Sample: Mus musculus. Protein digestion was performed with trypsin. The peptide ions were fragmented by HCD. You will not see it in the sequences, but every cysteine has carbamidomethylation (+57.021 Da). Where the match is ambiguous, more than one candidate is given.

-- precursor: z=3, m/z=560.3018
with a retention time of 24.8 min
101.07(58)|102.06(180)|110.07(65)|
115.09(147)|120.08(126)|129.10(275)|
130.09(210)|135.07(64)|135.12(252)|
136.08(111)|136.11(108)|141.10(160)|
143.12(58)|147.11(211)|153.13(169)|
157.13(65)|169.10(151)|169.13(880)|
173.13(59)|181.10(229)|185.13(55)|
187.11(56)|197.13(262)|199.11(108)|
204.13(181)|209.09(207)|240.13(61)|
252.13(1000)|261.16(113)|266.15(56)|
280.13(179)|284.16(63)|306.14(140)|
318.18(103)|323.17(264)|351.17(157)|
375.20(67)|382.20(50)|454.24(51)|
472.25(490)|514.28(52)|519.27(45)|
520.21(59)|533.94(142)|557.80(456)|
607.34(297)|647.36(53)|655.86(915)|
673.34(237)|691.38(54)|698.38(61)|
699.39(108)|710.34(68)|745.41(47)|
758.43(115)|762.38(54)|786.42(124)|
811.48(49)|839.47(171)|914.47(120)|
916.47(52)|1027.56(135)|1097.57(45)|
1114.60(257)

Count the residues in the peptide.
It has 18 residues.

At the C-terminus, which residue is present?
K = lysine.

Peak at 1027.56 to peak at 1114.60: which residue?
The gap is 87.04, which matches serine (S), residue mass 87.03.

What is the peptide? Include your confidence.
EPAAPVSIQRSAPGGGGK
Probability correct: 0.99
Close rivals: nothing close

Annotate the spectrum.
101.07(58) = Q immonium|102.06(180) = a1|110.07(65) = ?|
115.09(147) = ?|120.08(126) = ?|129.10(275) = y1-H2O|
130.09(210) = y1-NH3|135.07(64) = ?|135.12(252) = ?|
136.08(111) = ?|136.11(108) = ?|141.10(160) = internal-PA-CO|
143.12(58) = ?|147.11(211) = y1|153.13(169) = ?|
157.13(65) = ?|169.10(151) = internal-PA|169.13(880) = internal-PV-CO|
173.13(59) = ?|181.10(229) = ?|185.13(55) = ?|
187.11(56) = y2-NH3|197.13(262) = internal-PV|199.11(108) = a2|
204.13(181) = y2|209.09(207) = b2-H2O|240.13(61) = internal-PAA|
252.13(1000) = ?|261.16(113) = y3|266.15(56) = internal-PVS-H2O|
280.13(179) = b3-H2O|284.16(63) = internal-PVS|306.14(140) = ?|
318.18(103) = y4|323.17(264) = ?|351.17(157) = b4-H2O|
375.20(67) = y5|382.20(50) = ?|454.24(51) = ?|
472.25(490) = y6|514.28(52) = y11^2|519.27(45) = ?|
520.21(59) = ?|533.94(142) = ?|557.80(456) = y12^2|
607.34(297) = y13^2|647.36(53) = ?|655.86(915) = y14^2|
673.34(237) = ?|691.38(54) = y15^2|698.38(61) = ?|
699.39(108) = ?|710.34(68) = ?|745.41(47) = ?|
758.43(115) = ?|762.38(54) = ?|786.42(124) = y9|
811.48(49) = ?|839.47(171) = ?|914.47(120) = y10|
916.47(52) = ?|1027.56(135) = y11|1097.57(45) = y12-NH3|
1114.60(257) = y12

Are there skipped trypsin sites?
1 left uncut: after R10.

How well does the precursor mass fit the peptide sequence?
The calculated m/z is 560.3006, so the error is +2.2 ppm.

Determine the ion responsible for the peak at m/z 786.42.
The peak at m/z 786.42 is assigned to y9, which represents the last 9 residues (RSAPGGGGK), charge 1+.